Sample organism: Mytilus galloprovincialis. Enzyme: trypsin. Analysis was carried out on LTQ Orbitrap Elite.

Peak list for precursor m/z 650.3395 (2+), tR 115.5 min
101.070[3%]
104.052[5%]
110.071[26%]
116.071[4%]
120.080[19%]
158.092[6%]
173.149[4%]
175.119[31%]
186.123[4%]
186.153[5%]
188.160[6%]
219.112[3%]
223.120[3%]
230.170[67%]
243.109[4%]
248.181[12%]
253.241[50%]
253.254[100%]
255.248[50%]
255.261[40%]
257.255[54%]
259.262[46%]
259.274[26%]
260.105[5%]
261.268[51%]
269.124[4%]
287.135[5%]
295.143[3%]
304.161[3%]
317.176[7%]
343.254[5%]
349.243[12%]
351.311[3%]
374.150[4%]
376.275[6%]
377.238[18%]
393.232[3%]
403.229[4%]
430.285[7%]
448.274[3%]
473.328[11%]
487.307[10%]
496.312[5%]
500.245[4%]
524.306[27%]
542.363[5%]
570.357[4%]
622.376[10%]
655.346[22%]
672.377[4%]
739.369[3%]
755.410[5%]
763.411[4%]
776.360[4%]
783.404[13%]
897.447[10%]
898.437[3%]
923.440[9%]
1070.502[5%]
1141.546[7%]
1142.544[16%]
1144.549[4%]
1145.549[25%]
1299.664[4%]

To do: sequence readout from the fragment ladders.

The neutral mass of the precursor (m/z 650.3395, 2+) is 1298.664 Da.

Here is the y series, read from the C-terminus and starting from water plus a proton (19.018):
y1 175.119: +156.101 = R
y2 304.161: +129.042 = E
y3 403.229: +99.068 = V
y 923.440: +520.211 = a gap, not read here
MH+ exceeds the last y ion by 376.23, corresponding to F with the terminal +229.16

Starting from a proton (1.007), the b series reads from the N-terminus:
b1 377.238: +376.231 = F with the terminal +229.16
b2 524.306: +147.068 = F
b3 655.346: +131.040 = M
b4 783.404: +128.058 = Q
b5 897.447: +114.043 = N
The gap from the last b ion to the whole peptide (MH+, less water) is 384.21, which corresponds to a gap, not read here

The peptide in the match is [TMT6plex]-FFMQNVER, at 1298.664 Da by calculation.

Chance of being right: 0.99
Peak annotations: [(230.170, "tag ion"), (175.119, "y1+"), (524.306, "b2+"), (655.346, "b3+"), (120.080, "Imm-F"), (377.238, "b1+"), (783.404, "b4+"), (349.243, "a1+"), (897.447, "b5+"), (923.440, "y7+"), (158.092, "y1-NH3+"), (287.135, "y2-NH3+"), (104.052, "Imm-M"), (496.312, "a2+"), (755.410, "a4+"), (1299.664, "p+"), (374.150, "internal MQN"), (403.229, "y3+"), (500.245, "y4-NH3+"), (101.070, "Imm-Q"), (304.161, "y2+")]